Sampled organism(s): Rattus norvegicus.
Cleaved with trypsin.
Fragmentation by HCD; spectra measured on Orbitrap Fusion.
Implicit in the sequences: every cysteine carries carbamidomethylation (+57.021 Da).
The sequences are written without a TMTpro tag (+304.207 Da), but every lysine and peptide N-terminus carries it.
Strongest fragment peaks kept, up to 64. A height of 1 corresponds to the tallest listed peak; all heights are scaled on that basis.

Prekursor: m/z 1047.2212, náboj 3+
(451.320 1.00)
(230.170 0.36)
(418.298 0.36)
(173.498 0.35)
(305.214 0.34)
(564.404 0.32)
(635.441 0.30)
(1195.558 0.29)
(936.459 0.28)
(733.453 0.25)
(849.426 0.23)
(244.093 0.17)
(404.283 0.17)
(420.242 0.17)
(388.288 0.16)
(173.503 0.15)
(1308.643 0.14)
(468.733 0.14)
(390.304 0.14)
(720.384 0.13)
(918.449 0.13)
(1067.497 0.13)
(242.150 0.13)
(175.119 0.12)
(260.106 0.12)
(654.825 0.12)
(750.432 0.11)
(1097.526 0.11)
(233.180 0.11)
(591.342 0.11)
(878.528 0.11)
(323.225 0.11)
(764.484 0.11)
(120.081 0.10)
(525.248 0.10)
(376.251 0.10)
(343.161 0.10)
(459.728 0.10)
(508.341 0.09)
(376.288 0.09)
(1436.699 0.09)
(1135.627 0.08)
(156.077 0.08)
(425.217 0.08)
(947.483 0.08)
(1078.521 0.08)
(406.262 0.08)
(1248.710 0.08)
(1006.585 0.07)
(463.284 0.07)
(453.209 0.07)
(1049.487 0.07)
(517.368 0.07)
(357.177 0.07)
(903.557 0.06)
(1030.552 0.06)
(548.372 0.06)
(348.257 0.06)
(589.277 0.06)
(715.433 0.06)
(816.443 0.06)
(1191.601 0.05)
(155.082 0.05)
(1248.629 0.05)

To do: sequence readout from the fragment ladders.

Neutral mass 3138.642 Da (precursor m/z 1047.2212, 3+).

From a start of water plus a proton (19.018), the y ions read from the C-terminal end:
y1 451.320: +432.302 = K(+304.21)
y2 564.404: +113.084 = L/I
y3 635.441: +71.037 = A
y4 764.484: +129.043 = E
y5 878.528: +114.044 = N
y6 1006.585: +128.057 = Q
y7 1135.627: +129.042 = E
y8 1248.710: +113.083 = L/I
Last y ion to whole peptide (MH+): 1890.94 = a stretch that the mass alone does not identify

b series, N-terminal end first, starting from the mass of a proton (1.007):
b1 376.251: +375.244 = A with the terminal +304.21
b2 463.284: +87.033 = S
b3 591.342: +128.058 = Q
b4 720.384: +129.042 = E
b5 849.426: +129.042 = E
b6 936.459: +87.033 = S
b7 1067.497: +131.038 = M
b8 1195.558: +128.061 = Q
b9 1308.643: +113.085 = L/I
b10 1436.699: +128.056 = Q

b 1436.699 plus y 1248.710 differs from the neutral mass plus two protons by 455.25 = a stretch that the mass alone does not identify

So far the sequence reads ASQEESMQLQ(455.25 Da)LEQNEALK, with masses in place of the unread parts. Mass does not tell L from I, so L stands for either.

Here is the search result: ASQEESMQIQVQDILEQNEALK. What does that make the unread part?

VQDI accounts for the 455.25 gap (calc. 455.238).
Total: 3138.636 Da calculated, 3138.642 Da from the precursor.

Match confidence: 99%
Identified fragments:
int QI	242.150
int QD	244.093
int MQ	260.106
tag ion	305.214
int VQD	343.161
a(1)	348.257
int QDI	357.177
b(1)	376.251
y(1)	451.320
b(2)	463.284
y(2)	564.404
b(3)	591.342
y(3)	635.441
b(4)	720.384
y(4)	764.484
b(5)	849.426
y(5)	878.528
b(6)-H2O	918.449
b(6)	936.459
y(6)	1006.585
b(7)-H2O	1049.487
b(7)	1067.497
y(7)	1135.627
b(8)	1195.558
y(8)	1248.710
b(9)	1308.643
b(10)	1436.699